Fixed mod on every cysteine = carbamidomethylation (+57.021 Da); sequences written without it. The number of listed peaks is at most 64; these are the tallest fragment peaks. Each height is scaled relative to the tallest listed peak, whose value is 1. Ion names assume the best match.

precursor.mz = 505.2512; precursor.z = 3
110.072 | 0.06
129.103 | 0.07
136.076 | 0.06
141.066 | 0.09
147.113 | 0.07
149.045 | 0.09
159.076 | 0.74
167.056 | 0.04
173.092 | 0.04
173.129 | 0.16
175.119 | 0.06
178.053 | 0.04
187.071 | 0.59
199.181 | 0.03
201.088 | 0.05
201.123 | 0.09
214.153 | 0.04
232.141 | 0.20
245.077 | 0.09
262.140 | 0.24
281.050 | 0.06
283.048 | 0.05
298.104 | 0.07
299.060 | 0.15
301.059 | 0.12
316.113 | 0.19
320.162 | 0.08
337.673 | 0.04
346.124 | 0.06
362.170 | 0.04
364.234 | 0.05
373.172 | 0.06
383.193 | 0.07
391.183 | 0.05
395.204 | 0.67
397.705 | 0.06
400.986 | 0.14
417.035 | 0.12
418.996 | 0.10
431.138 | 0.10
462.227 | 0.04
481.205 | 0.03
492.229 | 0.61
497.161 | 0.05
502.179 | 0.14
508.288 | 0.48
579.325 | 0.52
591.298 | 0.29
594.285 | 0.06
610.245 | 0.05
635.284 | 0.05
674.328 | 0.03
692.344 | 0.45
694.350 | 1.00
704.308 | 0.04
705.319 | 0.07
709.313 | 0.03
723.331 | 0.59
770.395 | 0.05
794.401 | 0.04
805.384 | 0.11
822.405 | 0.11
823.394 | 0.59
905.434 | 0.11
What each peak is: 147.11 [y1+ +K], 262.14 [y2+ +D], 391.18 [y3+ +E], 492.23 [y4+ +T], 591.30 [y5+ +V], 692.34 [y6+ +T], 364.23 [b3+ +ILH], 594.29 [b5+ +DD], 723.33 [b6+ +E], 362.17 [b6++], 822.41 [b7+ +V], 462.23 [b8++ +T], 129.10 [y1-H2O+], 373.17 [y3-H2O+], 674.33 [y6-H2O+], 337.67 [y6-H2O++], 635.28 [y11-H2O++], 705.32 [b6-H2O+], 905.43 [b8-H2O+], 199.18 [a2+], 794.40 [a7+], 346.12 [internal TED], 481.21 [internal LHDD], 497.16 [internal HDDE], 110.07 [imm(H)]
Likeliest peptide: ILHDDEVTVTEDK
Confidence: almost certain, 99%
Mods: none; Elemental formula: C64H104N16O26; Error: +0.7 ppm; Bond coverage: 9 of 12; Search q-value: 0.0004; Protein: Large ribosomal subunit protein P1 (RPLP1, P05386); Species: Homo sapiens; Observed mass: 1512.732 Da; Specificity: one end was not made by the enzyme

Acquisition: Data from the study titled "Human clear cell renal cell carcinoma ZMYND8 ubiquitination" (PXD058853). Biological source: Homo sapiens. Recorded for this sample: strain: HEK293T; material: cell lysate immunoprecipitate; genotype: overexpression of tagged ZMYND8, ubiquitin and SPOP. For digestion, trypsin was used. Data were collected on LTQ Orbitrap Elite. Fragment peaks have been charge-reduced to 1+ wherever their charge could be determined.